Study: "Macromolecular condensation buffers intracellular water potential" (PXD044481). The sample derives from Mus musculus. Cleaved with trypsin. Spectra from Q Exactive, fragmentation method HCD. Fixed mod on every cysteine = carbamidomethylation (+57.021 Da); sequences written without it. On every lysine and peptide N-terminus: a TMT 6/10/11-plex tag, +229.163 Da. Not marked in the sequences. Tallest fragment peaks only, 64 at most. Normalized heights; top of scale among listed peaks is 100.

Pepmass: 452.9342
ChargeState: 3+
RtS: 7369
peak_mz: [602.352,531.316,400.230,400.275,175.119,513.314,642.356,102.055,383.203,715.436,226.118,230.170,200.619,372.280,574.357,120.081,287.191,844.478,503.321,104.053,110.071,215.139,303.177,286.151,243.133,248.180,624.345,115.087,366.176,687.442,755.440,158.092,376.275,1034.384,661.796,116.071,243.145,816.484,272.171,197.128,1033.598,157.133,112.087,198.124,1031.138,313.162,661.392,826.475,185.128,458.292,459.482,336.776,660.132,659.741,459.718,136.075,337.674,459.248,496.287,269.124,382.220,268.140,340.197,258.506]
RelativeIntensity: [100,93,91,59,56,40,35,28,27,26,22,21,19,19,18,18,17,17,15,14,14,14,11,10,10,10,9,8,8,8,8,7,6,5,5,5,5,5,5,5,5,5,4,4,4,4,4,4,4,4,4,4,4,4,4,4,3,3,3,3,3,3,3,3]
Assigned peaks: y1 (175.119) | y2 (303.177) | y3 (400.230) | y3²⁺ (200.619) | y4 (513.314) | y5 (642.356) | y6 (755.440) | y7 (826.475) | b1 (287.191) | b2 (400.275) | b3 (531.316) | b4 (602.352) | b5 (715.436) | b6 (844.478) | y1-NH3 (158.092) | y2-NH3 (286.151) | y3-H2O (382.220) | y3-NH3 (383.203) | y4-NH3 (496.287) | y5-H2O (624.345) | a2 (372.280) | a3 (503.321) | a4 (574.357) | a5 (687.442) | a6 (816.484) | internal AL-CO (157.133) | internal AL (185.128) | internal PQ-CO (198.124) | internal LE-CO (215.139) | internal PQ (226.118) | internal LE (243.133) | immonium E (102.055) | immonium M (104.053) | immonium R-NH3 (112.087) | cleaved tag (230.170)
Best hit: GLMALELPQR (confidence 0.99)
Modified residues: only the fixed ones; Precursor error: +0.7 ppm; Stretches of unproven order: none